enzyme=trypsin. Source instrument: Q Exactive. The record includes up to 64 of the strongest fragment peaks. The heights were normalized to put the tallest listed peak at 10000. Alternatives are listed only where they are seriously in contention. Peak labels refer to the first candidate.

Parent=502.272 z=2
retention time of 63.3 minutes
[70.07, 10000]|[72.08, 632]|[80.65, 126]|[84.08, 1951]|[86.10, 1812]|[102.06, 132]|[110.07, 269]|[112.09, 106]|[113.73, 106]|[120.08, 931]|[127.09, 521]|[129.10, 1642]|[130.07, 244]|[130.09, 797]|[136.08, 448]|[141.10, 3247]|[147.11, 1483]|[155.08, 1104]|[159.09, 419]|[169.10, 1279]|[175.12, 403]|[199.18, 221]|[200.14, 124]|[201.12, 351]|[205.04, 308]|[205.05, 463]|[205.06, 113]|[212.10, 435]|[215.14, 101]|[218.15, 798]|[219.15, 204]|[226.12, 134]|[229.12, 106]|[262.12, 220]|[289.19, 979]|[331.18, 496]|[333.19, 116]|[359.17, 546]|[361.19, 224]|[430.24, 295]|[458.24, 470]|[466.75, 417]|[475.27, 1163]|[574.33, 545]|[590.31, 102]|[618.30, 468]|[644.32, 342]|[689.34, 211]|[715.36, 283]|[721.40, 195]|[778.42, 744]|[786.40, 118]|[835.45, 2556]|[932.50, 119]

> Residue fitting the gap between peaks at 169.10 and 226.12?
Spacing 57.02 -> glycine (G), residue mass 57.02.

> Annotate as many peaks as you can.
147.11 is y1 +K, 218.15 is y2 +A, 289.19 is y3 +A, 475.27 is y4 +W, 574.33 is y5 +V, 721.40 is y6 +F, 778.42 is y7 +G, 835.45 is y8 +G, 932.50 is y9 +P, 466.75 is y9(2+), 169.10 is b2 +AP, 226.12 is b3 +G, 715.36 is b7, 786.40 is b8 +A, 129.10 is y1-18, 130.09 is y1-17, 200.14 is y2-18, 201.12 is y2-17, 458.24 is y4-17, 141.10 is a2, 127.09 is PG-28 internal, 155.08 is PG internal, 212.10 is PGG internal, 262.12 is GGF internal, 359.17 is PGGF internal, 361.19 is GGFV internal, 644.32 is PGGFVW internal, 70.07 is imm P, 72.08 is imm V, 84.08 is imm K-17, 120.08 is imm F, 159.09 is imm W

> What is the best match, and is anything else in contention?
APGGFVWAAK, 99%

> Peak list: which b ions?
b2, b3, b7 and b8.

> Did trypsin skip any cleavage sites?
There are none.